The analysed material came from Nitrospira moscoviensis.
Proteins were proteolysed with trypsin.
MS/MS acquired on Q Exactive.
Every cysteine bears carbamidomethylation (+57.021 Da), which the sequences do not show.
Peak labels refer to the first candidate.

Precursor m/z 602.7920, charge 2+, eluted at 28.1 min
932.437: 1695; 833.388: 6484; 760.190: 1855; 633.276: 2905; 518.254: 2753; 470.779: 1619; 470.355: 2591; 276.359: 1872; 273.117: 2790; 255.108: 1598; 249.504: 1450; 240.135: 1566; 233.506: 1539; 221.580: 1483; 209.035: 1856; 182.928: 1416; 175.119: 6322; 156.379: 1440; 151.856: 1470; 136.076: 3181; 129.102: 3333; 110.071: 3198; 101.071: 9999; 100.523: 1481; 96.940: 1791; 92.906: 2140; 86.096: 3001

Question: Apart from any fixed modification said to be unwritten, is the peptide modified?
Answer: No, there is none to report.

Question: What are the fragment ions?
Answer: 175.119 y1 +R, 518.254 y4 +DVE, 633.276 y5 +D, 833.388 y7 +TV, 273.117 b3 +GSQ, 255.108 b3-H2O, 101.071 imm(Q)

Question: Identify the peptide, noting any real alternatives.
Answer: GSQVTVDDVER
Confidence: 99%
Competing matches: none in contention

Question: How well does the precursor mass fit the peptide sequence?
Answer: The calculated value is m/z 602.7938, and the resulting error is -3.1 ppm.